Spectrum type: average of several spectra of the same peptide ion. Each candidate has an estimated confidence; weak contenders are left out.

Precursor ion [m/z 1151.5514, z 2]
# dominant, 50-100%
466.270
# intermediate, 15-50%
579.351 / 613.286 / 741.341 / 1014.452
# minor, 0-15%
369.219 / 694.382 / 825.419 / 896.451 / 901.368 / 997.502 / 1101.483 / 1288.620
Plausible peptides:
#1 VGEGQAAQC(+57.02)ISGFTAMDIPPPR: 0.99
Modified residues: carbamidomethylation on C9
Calculated monoisotopic mass: 2301.0882 Da
Ions assigned: 466.270: y4, 613.286: b7, 741.341: b8, 579.351: y5, 1014.452: b10, 369.219: y3, 694.382: y6, 997.502: y9, 825.419: y7, 901.368: b9, 1288.620: y12, 896.451: y8, 1101.483: b11

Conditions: Taxon: Zea mays. Frag. method: CID.